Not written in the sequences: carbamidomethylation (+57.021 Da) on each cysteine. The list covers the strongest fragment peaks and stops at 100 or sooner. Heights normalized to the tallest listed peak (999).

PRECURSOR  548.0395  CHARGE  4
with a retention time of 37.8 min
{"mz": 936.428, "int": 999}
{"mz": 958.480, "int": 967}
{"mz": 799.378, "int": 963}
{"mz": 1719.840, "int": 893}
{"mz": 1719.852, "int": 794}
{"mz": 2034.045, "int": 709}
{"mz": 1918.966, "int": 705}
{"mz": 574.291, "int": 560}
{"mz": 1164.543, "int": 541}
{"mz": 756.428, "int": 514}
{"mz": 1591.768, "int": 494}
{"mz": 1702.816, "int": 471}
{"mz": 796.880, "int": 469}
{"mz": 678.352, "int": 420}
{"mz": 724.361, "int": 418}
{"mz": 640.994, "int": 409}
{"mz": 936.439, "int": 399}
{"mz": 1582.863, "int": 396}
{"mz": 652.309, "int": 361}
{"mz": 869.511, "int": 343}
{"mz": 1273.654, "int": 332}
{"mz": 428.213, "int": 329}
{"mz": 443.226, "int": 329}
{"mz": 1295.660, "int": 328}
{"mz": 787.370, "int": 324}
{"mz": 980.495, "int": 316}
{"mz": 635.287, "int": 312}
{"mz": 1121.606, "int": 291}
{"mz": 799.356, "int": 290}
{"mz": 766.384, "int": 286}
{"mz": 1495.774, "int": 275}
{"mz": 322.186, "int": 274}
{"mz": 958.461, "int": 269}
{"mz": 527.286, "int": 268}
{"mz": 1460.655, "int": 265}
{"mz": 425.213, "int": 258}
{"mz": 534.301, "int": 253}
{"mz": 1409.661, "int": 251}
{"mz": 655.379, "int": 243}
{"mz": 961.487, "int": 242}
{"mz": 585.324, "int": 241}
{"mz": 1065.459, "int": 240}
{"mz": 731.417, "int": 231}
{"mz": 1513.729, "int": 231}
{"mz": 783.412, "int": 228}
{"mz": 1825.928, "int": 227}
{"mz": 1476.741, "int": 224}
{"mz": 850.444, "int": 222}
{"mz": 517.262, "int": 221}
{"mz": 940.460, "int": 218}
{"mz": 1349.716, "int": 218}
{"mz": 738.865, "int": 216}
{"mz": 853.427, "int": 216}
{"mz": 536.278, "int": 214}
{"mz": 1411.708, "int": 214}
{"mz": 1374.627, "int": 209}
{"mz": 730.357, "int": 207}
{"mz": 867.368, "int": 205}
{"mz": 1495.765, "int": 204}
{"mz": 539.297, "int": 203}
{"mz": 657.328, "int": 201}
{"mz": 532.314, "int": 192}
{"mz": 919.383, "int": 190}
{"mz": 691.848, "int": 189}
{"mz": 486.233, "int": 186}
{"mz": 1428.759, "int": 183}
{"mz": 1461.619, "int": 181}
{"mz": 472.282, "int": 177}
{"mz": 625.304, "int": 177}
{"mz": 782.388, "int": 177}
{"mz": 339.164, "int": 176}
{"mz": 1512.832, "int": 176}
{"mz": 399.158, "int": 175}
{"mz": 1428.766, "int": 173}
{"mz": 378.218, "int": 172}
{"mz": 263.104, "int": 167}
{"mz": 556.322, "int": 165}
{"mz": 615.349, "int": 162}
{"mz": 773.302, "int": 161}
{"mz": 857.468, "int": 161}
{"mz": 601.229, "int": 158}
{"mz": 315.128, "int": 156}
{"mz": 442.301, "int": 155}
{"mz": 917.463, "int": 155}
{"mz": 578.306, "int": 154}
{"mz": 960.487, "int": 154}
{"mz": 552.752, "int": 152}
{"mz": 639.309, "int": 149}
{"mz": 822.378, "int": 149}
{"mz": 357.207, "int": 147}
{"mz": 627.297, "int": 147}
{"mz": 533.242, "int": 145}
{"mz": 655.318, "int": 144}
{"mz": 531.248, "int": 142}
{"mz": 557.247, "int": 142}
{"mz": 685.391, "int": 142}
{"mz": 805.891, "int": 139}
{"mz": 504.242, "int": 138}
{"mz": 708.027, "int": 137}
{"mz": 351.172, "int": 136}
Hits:
1) GVLSIKDQAIVEHFNNNYK	99%
Molecular formula: C98H153N27O30
Cleavages seen: 12 of 18
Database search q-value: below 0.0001
Precursor neutral mass: 2188.129 Da
Labelled peaks:
* 315.128 = DQA internal
* 357.207 = b4
* 428.213 = DQAI internal
* 442.301 = LSIK internal
* 443.226 = KDQA internal
* 531.248 = y13³⁺
* 533.242 = y8²⁺
* 635.287 = y5-NH3
* 639.309 = y10²⁺
* 652.309 = y5
* 678.352 = y17³⁺
* 730.357 = y12-NH3²⁺
* 738.865 = y12²⁺
* 787.370 = y13-H2O²⁺
* 799.378 = y6
* 936.428 = y7
* 960.487 = y16²⁺
* 1065.459 = y8
* 1164.543 = y9
* 1476.741 = y12
* 1591.768 = y13
* 1702.816 = y14-NH3
* 1719.840 = y14

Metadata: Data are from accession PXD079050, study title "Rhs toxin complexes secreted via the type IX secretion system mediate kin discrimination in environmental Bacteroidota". Organism of origin: Chryseobacterium nematophagum. Conditions of this sample: material: culture supernatant (secreted proteins); time: overnight culture; extract: TCA precipitation. The protein sample was treated with trypsin for digestion. MS used: timsTOF HT.